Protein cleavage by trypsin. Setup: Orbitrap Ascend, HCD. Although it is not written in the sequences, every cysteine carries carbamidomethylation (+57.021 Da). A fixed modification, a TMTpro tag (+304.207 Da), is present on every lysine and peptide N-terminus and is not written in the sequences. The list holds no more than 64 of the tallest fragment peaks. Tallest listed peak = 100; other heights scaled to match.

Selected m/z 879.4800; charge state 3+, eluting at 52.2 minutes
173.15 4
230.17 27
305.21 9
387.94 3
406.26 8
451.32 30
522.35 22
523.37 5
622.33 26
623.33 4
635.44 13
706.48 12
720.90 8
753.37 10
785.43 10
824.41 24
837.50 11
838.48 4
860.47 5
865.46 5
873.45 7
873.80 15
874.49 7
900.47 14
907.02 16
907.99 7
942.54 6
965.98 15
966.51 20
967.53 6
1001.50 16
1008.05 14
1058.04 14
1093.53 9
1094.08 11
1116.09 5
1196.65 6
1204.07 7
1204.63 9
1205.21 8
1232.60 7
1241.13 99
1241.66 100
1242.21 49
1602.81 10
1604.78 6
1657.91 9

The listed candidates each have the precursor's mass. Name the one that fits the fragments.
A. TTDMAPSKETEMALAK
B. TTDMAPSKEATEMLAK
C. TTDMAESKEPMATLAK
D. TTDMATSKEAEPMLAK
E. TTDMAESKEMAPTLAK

Answer A: TTDMAPSKETEMALAK. Matches among the b and y ions: 20 for A, 16 for B, 13 for C, 13 for D and 13 for E.

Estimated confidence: confident
Peak labels: 451.32 y1; 522.35 y2; 635.44 y3; 706.48 y4; 837.50 y5; 1196.65 y8; 907.02 y11++; 942.54 y12++; 1008.05 y13++; 1116.09 y15++; 406.26 b1; 622.33 b3; 753.37 b4; 824.41 b5; 720.90 b8++; 785.43 b9++; 900.47 b11++; 965.98 b12++; 1001.50 b13++; 1058.04 b14++; 873.80 p-NH3+++; 305.21 cleaved tag